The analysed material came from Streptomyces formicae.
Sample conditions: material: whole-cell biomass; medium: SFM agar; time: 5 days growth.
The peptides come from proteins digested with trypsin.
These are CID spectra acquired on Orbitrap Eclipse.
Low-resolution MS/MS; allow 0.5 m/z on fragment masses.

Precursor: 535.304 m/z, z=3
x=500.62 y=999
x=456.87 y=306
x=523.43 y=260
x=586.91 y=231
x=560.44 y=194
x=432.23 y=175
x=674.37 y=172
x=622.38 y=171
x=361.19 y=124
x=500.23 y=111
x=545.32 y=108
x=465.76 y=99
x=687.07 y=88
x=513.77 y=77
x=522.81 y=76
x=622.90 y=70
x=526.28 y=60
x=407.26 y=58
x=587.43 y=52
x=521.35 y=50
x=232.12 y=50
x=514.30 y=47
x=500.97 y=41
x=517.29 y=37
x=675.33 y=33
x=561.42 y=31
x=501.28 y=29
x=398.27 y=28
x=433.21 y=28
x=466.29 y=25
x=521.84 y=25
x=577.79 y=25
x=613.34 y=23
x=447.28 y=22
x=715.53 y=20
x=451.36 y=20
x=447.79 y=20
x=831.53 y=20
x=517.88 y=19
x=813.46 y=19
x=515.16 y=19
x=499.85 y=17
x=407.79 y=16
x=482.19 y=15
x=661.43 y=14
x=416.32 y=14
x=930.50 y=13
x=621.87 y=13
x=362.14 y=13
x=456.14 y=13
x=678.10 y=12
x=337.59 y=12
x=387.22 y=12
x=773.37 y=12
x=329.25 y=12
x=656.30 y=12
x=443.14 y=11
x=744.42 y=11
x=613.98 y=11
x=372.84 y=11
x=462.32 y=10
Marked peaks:
  232.12 y2
  361.19 y3
  362.14 y3 M+1
  407.26 b6-H2O++
  432.23 y4
  433.21 y4 M+1
  447.28 b2
  456.87 b7-H2O++
  513.77 y10-H2O++
  521.35 b8-H2O++
  522.81 y10++
  545.32 y5
  560.44 b3
  561.42 b3 M+1
  586.91 b9++
  613.34 b10-H2O++
  622.38 b10++
  674.37 y6
  675.33 y6 M+1
  687.07 b11++
  715.53 b12++
  831.53 b6
Suggested sequence: (tmtpro)-AALPSSVELAEGR
Reliability: very high
Lower-ranked matches: -
Molecular formula: C63[13C]7H119N17[15N]2O23; Calculated mass: 1602.8902 Da; Bond coverage: 9 of 12; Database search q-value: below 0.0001; From protein: Transferase (KY5_1644c, A0A291Q4Z4); Residues: 78-90; Protein's organism: Streptomyces formicae